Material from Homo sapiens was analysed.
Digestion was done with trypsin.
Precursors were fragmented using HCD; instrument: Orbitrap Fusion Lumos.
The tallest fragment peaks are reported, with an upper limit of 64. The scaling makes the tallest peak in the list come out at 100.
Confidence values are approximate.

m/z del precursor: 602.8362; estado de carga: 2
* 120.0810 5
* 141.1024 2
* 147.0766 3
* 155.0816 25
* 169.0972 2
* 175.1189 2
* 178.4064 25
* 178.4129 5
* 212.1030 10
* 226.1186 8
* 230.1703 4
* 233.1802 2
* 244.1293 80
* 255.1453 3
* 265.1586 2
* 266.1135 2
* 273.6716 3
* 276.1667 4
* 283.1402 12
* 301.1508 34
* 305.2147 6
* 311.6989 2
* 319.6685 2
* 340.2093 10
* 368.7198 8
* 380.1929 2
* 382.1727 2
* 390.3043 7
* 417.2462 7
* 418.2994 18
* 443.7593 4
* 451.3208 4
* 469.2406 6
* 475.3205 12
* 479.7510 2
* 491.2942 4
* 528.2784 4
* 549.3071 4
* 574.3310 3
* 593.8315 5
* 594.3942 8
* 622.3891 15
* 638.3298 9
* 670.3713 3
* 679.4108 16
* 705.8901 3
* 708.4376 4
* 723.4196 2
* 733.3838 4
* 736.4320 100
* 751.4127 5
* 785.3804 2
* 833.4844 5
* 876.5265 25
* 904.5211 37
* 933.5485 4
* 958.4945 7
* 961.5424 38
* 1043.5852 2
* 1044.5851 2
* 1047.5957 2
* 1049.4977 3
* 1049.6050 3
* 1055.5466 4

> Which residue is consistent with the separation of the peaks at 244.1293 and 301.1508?
It works out to 57.0215, which fits glycine (G) (residue mass 57.0215).

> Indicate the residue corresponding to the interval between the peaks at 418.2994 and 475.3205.
Difference 57.0211, in line with glycine (G) (residue mass 57.0215).

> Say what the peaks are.
mz,ion
147.0766,y2
244.1293,y3
301.1508,y4
469.2406,y6
418.2994,b1
475.3205,b2
622.3891,b3
679.4108,b4
736.4320,b5
833.4844,b6
904.5211,b7
961.5424,b8
226.1186,y3-H2O
283.1402,y4-H2O
390.3043,a1
594.3942,a3
708.4376,a5
876.5265,a7
933.5485,a8
593.8315,prec-H2O^2+
141.1024,PA-CO internal
155.0816,GP internal
169.0972,PA internal
212.1030,GGP internal
380.1929,PAGPG internal
120.0810,F immonium
305.2147,cleaved tag

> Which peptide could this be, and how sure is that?
(tmtpro)-LGFGGPAGPGA, 0.99